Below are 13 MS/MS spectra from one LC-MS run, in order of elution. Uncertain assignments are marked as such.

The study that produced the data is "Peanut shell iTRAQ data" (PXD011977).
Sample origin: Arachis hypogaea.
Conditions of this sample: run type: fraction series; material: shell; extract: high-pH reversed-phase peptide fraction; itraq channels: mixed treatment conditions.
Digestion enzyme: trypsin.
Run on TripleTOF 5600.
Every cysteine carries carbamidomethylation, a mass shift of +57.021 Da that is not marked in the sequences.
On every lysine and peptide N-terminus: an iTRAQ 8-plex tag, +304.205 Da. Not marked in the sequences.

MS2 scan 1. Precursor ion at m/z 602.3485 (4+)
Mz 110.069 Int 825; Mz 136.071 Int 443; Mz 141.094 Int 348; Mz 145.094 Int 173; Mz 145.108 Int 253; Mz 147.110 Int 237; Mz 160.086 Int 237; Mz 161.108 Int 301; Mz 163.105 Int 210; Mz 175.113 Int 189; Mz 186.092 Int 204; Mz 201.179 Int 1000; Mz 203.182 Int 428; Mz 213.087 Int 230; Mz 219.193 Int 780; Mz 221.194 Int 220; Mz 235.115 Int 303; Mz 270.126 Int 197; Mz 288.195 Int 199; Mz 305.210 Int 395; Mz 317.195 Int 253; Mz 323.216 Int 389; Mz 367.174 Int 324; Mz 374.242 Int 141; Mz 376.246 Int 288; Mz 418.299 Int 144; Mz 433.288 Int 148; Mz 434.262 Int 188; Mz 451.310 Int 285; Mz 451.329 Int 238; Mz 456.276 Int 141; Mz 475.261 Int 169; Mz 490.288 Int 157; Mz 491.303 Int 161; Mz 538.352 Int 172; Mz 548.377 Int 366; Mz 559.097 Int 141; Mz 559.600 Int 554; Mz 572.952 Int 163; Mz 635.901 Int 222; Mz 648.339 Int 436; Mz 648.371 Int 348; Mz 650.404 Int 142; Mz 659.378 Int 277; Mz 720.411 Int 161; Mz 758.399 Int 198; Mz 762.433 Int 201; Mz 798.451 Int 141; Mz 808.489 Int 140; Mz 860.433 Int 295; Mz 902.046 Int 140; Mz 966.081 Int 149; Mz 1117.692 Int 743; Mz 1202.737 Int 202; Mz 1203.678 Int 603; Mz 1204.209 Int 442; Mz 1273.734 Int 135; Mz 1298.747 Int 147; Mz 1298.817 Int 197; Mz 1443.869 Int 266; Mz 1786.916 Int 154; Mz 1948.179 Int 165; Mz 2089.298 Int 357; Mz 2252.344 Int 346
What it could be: unidentified

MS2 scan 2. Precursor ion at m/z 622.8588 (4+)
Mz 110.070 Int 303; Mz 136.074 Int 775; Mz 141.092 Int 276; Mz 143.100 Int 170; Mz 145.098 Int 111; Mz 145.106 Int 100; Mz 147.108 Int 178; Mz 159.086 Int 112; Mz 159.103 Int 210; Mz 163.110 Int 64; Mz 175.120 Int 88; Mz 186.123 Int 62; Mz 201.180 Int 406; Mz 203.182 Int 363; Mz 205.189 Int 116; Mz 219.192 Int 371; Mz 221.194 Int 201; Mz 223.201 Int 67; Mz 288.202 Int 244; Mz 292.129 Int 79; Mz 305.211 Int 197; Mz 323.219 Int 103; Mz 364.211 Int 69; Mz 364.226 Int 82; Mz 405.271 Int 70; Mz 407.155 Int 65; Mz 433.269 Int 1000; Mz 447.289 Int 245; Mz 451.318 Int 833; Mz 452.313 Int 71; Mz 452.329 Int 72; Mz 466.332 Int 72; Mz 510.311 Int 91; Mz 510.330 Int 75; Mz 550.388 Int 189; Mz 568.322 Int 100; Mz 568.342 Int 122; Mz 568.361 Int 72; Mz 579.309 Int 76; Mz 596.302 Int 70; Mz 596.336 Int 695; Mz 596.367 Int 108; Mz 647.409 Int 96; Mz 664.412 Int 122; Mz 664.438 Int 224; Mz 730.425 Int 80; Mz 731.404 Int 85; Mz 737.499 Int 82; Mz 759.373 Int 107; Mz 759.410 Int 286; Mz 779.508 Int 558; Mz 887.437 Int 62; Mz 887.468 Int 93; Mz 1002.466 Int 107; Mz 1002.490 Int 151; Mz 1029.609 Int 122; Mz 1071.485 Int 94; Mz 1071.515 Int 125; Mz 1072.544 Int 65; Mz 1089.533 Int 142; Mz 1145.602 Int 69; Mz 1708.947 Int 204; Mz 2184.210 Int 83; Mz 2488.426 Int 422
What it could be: not identified

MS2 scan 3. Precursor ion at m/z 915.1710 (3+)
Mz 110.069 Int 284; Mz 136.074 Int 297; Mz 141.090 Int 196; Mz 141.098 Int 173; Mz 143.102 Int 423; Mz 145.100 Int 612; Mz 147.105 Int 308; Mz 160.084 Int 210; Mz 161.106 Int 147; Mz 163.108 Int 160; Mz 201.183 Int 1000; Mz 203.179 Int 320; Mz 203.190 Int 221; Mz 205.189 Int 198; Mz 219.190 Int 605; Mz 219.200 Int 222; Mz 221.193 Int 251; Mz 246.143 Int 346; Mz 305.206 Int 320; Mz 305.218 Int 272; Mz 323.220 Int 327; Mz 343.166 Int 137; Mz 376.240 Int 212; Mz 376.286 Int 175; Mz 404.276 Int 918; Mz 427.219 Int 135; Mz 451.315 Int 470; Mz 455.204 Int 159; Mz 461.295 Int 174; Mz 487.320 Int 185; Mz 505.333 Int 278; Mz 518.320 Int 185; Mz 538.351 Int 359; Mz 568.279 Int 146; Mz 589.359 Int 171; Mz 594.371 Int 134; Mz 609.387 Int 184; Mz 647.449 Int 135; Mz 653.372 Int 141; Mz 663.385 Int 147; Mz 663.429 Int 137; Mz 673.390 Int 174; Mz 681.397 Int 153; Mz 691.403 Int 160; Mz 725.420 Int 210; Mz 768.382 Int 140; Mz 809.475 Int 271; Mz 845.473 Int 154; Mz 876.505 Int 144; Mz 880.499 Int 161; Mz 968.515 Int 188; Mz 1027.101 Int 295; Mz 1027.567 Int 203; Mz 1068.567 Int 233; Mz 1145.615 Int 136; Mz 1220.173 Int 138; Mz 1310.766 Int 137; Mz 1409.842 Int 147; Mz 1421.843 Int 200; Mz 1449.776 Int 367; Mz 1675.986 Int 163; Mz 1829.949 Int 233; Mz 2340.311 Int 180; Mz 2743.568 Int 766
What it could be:
#1 VKWGGYHVITNAAEASK [70%]
#2 something else [30%]
Interpreted peaks: 451.32: y1; 538.35: y2; 609.39: y3; 809.48: y5; 880.50: y6; 2340.31: y16; 404.28: b1; 376.29: a1; 2743.57: prec; 110.07: H immonium; 136.07: Y immonium

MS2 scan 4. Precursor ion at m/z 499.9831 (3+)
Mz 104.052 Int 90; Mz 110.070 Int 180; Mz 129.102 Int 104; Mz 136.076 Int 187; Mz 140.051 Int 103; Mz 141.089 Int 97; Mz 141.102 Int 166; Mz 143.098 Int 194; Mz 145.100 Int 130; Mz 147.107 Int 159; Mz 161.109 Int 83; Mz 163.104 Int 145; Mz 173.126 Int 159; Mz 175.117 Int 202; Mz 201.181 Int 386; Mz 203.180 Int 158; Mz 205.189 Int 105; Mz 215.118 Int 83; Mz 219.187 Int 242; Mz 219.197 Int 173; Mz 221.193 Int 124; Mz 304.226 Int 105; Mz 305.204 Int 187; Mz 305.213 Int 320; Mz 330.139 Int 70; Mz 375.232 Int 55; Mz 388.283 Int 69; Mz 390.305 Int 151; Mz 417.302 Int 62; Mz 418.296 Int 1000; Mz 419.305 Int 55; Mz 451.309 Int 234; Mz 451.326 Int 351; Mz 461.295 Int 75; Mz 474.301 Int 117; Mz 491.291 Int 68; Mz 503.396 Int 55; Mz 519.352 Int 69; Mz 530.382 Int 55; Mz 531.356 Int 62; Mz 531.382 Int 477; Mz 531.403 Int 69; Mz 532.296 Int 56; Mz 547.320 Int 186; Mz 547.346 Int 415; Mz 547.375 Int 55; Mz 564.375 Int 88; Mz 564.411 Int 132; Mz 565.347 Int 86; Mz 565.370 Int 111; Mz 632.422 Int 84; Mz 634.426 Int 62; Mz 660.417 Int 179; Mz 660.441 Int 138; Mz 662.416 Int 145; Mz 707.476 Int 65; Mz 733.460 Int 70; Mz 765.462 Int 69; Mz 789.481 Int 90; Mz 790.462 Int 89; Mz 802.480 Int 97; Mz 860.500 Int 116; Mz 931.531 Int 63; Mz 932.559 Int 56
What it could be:
#1 LIMASLNK [80%]
#2 something else [20%]
Interpreted peaks: 451.33: y1; 565.37: y2; 765.46: y4; 418.30: b1; 531.38: b2; 662.42: b3; 733.46: b4; 660.44: y3-H2O; 802.48: b5-H2O; 390.31: a1; 503.40: a2; 634.43: a3; 104.05: M immonium; 305.21: tag ion

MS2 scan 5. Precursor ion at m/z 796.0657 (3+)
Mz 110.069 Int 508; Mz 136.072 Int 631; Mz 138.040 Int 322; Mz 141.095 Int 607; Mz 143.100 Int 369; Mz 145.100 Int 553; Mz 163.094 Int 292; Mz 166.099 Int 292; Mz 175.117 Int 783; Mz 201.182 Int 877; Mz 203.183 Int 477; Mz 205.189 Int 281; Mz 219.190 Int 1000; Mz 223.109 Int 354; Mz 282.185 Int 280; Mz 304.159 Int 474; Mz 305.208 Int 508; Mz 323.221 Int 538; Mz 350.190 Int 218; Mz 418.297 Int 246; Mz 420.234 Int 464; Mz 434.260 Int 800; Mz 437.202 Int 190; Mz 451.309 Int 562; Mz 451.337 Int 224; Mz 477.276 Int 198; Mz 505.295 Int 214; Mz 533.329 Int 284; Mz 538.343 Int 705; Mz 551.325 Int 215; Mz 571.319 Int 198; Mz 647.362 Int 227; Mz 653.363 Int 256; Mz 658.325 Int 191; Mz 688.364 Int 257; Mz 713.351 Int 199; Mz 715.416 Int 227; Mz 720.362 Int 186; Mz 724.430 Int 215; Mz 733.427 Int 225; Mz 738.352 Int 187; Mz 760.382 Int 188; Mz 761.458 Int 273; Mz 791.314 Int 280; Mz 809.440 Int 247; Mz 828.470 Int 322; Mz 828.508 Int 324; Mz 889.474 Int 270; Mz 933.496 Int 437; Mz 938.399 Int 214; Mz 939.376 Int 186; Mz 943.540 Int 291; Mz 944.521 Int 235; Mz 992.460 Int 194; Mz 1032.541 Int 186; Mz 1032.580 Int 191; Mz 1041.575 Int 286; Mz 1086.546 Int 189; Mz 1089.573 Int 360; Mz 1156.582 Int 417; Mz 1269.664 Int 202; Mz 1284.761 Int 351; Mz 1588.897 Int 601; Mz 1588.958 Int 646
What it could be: no peptide assigned

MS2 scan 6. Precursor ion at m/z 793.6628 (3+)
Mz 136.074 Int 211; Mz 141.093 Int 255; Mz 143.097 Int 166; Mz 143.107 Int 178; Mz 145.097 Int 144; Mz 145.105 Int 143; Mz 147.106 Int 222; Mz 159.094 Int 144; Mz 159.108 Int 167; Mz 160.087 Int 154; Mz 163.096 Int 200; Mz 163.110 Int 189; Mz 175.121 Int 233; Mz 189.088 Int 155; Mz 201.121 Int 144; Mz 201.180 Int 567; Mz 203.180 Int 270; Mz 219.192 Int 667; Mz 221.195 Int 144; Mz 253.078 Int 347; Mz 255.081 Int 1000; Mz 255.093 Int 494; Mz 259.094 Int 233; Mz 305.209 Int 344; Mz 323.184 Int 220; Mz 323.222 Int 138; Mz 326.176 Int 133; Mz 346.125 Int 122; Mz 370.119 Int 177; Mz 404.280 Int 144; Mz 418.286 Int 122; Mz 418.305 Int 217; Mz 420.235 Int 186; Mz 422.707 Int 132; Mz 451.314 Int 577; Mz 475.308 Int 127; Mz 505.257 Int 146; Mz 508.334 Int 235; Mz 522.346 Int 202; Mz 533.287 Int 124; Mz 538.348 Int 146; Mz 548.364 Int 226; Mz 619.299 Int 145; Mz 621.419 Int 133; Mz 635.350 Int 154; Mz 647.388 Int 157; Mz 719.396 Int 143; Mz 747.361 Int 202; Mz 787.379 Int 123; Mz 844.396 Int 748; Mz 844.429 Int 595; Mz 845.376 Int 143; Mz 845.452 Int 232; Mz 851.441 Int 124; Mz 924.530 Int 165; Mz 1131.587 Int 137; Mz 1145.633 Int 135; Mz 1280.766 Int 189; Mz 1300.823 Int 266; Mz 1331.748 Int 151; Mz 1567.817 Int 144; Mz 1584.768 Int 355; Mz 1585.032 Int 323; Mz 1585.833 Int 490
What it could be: no confident match

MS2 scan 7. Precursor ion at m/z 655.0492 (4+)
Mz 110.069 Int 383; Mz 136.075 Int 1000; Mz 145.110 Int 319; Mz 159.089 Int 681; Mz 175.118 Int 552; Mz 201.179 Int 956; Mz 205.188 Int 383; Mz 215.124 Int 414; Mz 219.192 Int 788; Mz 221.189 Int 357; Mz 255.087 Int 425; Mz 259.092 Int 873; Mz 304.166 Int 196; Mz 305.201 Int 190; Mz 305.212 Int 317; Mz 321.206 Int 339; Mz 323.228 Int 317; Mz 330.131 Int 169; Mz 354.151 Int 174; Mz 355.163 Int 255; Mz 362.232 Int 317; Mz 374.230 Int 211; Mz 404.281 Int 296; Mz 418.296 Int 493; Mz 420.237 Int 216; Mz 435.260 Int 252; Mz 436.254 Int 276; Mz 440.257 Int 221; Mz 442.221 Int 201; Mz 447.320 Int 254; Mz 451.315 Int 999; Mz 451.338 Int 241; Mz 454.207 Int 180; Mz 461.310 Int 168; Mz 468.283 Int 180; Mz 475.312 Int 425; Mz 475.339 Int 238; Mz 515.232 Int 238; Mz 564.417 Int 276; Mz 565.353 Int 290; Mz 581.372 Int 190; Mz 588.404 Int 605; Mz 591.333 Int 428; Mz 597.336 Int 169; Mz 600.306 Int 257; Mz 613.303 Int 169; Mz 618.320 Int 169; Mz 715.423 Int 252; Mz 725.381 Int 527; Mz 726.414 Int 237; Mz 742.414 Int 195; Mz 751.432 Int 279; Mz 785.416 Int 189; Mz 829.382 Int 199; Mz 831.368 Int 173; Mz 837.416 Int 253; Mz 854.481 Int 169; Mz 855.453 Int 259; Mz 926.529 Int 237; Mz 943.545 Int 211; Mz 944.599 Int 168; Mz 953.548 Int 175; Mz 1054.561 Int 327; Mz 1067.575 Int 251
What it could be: none found

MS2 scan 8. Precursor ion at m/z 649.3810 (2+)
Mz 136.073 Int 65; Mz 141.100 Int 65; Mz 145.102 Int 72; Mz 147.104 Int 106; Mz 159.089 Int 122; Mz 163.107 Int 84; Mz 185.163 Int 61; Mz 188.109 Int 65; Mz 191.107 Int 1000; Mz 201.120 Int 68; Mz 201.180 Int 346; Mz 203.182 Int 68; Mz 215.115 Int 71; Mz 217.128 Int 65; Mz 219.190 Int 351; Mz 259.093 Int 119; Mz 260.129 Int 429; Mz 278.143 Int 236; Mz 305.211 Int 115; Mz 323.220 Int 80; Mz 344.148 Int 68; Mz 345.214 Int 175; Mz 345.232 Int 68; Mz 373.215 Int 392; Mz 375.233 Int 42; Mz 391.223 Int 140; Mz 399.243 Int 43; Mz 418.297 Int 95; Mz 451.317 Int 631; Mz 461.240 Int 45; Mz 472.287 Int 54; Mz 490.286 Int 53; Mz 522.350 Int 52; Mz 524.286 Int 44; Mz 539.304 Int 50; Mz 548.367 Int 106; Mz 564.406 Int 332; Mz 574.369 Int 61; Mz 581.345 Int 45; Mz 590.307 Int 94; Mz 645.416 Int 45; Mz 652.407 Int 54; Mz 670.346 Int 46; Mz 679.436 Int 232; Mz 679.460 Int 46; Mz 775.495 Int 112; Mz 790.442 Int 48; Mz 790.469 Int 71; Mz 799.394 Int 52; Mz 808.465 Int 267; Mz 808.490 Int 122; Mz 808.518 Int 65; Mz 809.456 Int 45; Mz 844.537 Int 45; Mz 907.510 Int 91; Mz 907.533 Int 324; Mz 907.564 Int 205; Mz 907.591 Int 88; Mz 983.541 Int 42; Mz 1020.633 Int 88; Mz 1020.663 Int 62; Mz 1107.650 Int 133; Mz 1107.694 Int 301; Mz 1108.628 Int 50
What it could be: none found

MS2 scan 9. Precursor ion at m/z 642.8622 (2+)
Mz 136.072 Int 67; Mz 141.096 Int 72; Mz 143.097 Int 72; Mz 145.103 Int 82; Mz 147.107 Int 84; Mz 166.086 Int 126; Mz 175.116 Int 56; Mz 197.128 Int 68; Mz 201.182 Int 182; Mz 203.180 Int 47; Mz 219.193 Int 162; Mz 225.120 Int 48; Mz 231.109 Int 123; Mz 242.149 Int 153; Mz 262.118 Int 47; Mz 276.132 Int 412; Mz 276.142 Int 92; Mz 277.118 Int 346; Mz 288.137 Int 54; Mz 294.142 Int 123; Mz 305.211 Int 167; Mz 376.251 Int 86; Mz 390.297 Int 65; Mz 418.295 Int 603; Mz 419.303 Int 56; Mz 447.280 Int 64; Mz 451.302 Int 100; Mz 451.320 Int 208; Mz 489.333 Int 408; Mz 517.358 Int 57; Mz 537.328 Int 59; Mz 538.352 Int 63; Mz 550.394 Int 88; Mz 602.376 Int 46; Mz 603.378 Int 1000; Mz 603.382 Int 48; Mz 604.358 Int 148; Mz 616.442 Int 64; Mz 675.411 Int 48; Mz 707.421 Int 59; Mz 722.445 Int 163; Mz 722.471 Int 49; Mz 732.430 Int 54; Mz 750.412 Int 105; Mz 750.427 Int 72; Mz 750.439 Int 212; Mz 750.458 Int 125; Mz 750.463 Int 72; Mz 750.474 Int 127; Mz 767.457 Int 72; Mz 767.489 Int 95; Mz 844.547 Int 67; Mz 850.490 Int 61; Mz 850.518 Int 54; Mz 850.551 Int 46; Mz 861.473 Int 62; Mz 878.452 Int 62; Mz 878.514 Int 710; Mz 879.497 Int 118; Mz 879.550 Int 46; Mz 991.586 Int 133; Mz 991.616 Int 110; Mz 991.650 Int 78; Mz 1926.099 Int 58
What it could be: none found

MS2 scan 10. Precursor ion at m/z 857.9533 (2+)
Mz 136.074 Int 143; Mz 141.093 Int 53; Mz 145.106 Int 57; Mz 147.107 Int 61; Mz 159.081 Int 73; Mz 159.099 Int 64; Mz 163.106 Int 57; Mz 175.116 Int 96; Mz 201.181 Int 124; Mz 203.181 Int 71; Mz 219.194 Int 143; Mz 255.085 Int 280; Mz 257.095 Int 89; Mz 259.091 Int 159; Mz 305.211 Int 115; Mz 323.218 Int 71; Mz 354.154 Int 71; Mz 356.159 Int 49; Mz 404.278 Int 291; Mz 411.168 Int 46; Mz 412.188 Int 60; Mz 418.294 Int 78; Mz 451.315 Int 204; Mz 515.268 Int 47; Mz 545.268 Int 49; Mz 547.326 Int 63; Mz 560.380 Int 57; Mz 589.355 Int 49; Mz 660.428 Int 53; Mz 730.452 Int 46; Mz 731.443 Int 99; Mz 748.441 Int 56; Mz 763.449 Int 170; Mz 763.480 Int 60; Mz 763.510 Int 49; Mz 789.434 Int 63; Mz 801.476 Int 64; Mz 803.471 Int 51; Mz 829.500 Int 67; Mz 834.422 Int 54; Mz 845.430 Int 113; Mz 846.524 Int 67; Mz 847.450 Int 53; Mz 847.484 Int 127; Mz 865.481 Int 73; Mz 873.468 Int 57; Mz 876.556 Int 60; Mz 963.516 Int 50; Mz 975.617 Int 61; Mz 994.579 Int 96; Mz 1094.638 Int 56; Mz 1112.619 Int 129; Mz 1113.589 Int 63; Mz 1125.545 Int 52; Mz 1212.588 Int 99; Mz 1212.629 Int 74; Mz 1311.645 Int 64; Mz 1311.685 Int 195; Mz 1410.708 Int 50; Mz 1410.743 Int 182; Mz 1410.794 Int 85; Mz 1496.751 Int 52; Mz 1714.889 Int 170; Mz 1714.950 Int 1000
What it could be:
#1 VVSMETIESFLR [75%]
#2 something else [25%]
Interpreted peaks: 175.12: y1; 865.48: y7; 1125.55: y9; 1212.59: y10; 1311.65: y11; 404.28: b1; 847.45: y7-H2O; 305.21: tag ion

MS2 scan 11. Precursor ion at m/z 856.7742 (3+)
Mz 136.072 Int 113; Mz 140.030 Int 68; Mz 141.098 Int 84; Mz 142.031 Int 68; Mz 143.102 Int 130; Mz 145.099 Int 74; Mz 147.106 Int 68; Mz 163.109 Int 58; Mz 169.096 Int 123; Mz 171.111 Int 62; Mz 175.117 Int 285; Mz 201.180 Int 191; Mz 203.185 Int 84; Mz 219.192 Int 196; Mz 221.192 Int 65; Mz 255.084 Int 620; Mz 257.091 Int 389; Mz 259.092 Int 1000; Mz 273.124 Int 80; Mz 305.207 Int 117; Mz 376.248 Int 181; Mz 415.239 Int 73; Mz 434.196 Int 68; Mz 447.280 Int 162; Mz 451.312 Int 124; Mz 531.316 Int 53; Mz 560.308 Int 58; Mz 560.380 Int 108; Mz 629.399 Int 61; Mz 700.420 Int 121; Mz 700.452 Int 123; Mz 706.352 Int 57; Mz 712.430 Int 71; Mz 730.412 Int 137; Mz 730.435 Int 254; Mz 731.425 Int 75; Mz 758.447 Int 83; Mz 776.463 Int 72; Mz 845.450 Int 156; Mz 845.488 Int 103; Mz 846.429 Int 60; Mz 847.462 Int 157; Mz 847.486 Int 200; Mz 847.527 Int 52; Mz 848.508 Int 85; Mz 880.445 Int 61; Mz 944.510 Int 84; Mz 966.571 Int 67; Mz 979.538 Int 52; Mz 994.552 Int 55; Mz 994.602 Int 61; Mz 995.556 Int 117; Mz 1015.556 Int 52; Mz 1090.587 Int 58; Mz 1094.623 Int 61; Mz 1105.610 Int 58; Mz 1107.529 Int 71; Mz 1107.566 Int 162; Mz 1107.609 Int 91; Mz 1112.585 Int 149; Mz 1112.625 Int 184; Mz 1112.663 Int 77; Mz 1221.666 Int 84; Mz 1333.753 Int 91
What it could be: none found

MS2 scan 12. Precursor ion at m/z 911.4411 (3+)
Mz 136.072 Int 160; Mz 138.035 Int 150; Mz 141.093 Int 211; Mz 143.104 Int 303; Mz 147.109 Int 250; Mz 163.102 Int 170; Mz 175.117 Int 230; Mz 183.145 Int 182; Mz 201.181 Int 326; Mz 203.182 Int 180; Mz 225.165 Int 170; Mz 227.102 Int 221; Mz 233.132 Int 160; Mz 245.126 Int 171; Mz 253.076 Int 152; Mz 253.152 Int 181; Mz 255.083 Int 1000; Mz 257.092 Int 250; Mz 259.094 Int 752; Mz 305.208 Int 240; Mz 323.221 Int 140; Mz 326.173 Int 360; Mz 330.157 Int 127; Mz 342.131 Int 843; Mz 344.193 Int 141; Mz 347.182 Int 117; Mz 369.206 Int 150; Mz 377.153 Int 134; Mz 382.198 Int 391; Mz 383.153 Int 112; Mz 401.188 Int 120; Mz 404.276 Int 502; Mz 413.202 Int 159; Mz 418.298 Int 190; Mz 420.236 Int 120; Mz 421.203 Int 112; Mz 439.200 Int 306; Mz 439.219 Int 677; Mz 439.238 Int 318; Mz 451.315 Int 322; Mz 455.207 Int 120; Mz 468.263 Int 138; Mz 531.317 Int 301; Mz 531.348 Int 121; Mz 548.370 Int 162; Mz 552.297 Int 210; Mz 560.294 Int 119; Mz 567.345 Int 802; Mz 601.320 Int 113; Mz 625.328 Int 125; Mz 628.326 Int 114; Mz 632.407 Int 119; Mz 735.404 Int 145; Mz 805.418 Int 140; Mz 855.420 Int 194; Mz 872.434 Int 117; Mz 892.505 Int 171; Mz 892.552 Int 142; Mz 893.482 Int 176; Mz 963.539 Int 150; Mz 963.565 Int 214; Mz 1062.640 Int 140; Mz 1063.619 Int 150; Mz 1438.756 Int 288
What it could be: unidentified

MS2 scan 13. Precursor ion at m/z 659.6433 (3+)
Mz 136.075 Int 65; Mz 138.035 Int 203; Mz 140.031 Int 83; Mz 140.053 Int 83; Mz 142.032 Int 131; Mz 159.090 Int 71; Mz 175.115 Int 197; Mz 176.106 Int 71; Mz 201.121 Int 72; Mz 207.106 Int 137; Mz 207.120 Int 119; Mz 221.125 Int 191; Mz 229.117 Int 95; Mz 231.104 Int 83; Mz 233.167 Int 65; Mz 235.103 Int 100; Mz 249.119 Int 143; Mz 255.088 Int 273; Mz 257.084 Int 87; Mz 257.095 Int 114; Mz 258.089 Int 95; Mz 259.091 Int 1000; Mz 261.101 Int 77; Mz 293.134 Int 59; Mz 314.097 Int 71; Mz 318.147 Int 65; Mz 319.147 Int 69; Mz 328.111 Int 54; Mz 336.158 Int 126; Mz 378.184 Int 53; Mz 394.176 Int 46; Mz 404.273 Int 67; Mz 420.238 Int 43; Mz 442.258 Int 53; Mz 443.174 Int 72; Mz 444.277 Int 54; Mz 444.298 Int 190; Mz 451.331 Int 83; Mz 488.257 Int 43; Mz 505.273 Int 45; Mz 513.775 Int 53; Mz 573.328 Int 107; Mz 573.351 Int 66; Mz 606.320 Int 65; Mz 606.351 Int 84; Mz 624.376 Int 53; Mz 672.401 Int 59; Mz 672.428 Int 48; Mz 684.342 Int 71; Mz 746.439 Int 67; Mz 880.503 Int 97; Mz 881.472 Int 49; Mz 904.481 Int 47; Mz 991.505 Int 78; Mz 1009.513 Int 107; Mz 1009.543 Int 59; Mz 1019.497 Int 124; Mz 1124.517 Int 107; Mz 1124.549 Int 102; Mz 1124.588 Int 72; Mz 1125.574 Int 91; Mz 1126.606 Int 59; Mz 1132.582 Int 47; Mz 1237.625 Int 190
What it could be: none found